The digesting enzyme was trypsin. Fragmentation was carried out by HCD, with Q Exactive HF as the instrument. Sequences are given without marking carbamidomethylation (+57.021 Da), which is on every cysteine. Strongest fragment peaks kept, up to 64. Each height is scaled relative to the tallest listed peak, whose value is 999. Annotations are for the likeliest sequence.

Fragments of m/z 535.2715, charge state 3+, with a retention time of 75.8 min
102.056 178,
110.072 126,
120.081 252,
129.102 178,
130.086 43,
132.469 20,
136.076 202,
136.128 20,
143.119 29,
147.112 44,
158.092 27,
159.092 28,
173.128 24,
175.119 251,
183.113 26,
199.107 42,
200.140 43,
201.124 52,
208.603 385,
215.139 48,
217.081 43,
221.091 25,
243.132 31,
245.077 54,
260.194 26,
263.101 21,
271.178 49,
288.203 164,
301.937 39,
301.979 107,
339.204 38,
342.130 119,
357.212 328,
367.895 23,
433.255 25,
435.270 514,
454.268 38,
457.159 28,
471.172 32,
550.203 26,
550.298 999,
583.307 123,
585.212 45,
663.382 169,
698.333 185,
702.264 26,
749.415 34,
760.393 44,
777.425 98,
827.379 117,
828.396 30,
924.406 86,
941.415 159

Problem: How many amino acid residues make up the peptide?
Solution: 13 residues in total.

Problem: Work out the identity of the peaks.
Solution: y1+ (175.119) | y2+ (288.203) | y3+ (435.270) | y4+ (550.298) | y5+ (663.382) | y6+ (777.425) | b3+ (357.212) | b4+ (454.268) | b5+ (583.307) | b6+ (698.333) | b7+ (827.379) | b8+ (941.415) | y1-NH3+ (158.092) | y2-NH3+ (271.178) | y6-NH3+ (760.393) | b3-H2O+ (339.204) | int(ED-CO) (217.081) | int(ED) (245.077) | int(DF) (263.101) | int(DPE) (342.130) | int(DPED) (457.159) | int(PEDE) (471.172) | int(PEDEN) (585.212) | E immonium (102.056) | F immonium (120.081)

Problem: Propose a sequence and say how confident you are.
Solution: KLDPEDENIDFLR
Match probability: 0.99
Other candidates: none found

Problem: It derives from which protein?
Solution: Protein FAR1-RELATED SEQUENCE 11 (FRS11, Q9SY66), residues 221 to 233 (shared; other genes: 2).

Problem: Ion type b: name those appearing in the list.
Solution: b3, b4, b5, b6, b7 and b8.